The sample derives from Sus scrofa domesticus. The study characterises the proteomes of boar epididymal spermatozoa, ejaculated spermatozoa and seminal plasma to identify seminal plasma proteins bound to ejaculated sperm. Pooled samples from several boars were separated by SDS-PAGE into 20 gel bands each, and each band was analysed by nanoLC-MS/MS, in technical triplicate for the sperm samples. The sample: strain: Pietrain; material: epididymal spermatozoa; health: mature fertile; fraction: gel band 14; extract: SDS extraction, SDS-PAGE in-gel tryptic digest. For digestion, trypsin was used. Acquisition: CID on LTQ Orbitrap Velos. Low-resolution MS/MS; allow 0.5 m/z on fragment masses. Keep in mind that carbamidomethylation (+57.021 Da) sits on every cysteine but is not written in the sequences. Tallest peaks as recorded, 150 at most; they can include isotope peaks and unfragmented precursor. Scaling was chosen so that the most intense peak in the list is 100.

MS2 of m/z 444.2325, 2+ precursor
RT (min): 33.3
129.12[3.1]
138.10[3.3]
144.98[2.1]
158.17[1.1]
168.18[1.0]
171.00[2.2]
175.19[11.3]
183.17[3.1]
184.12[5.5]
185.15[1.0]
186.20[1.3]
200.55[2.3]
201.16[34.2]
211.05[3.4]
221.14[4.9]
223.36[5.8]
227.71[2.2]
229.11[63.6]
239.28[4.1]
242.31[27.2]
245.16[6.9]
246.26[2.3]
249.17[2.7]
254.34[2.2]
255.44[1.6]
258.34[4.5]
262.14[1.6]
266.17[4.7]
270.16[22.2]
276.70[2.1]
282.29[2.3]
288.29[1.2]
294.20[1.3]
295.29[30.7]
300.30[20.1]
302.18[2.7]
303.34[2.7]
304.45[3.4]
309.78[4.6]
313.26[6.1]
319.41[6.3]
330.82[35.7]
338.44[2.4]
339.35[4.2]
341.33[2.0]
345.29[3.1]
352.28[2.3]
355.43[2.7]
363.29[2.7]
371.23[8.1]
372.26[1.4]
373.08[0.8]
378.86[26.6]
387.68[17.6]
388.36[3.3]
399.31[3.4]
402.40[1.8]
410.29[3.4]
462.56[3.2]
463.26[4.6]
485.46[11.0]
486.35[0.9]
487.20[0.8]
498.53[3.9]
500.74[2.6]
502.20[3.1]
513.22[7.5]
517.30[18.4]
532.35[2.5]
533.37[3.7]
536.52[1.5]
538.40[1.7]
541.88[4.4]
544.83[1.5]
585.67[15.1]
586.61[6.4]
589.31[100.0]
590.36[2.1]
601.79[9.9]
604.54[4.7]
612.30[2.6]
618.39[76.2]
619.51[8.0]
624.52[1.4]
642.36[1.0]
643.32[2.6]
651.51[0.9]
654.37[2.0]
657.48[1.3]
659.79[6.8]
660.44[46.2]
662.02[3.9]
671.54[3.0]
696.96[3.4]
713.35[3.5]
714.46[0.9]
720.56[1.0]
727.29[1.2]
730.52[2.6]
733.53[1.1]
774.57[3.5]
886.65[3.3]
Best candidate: (ac)-AGVTDVQR
Confidence in the match: near certain, 99%
Modifications: acetylation on the N-terminus
Elemental formula: C36H62N12O14
Calculated monoisotopic mass: 886.4508 Da
Matched intensity: 27%
Backbone bonds with an ion: 4 of 7
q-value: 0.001
Neutral mass: 886.450 Da
Order not shown by the fragments: G2-V3, D5-Q7
Fragment ions: 618.39 y5; 242.31 a3; 378.86 y7-H2O++; 270.16 b3; 517.30 y4; 387.68 y7++; 175.19 y1; 371.23 b4; 619.51 y5 iso1; 713.35 b7; 372.26 b4 iso1; 714.46 b7 iso1